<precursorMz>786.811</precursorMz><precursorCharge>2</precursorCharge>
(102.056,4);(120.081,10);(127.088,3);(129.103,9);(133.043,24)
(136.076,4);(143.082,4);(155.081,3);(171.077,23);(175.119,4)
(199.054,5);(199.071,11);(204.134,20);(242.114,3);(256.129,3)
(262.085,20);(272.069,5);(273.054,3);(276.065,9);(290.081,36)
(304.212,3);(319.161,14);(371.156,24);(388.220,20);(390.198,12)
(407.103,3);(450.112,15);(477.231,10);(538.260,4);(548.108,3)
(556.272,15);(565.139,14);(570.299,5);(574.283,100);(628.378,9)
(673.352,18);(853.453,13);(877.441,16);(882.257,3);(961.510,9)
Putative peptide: C(cam)EC(cam)DMGFVPSADGK
How sure: almost certain, 99%
Not ruled out: n/a
Chemical formula: C63H97N17O24S3 | Theoretical neutral mass: 1571.6055 Da | Matched intensity: 74% | Bond coverage: 10 of 13 | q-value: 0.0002 | Protein match: Fibrillin-1 (FBN1, P35555) | Position in protein: 1429-1442 | Species: Homo sapiens
Ion assignments: 574.283: y6, 290.081: b2, 133.043: a1, 371.156: internal-PSAD, 262.085: a2, 204.134: y2, 673.352: y7, 877.441: y9, 556.272: y6-H2O, 450.112: b3, 319.161: y3, 565.139: b4, 390.198: y4, 120.081: Imm-F, 477.231: y5, 276.065: internal-C(cam)D, 129.103: y1-H2O, 272.069: b2-H2O, 102.056: Imm-E, 256.129: internal-PSA, 882.257: b7-H2O, 407.103: internal-C(cam)DM

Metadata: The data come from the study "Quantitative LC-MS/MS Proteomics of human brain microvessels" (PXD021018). Material from Homo sapiens was analysed. Sample details: material: brain microvessels; extract: tryptic peptides (FASP). Proteolytic enzyme: trypsin. Spectra were acquired by HCD fragmentation; the instrument was Q Exactive HF.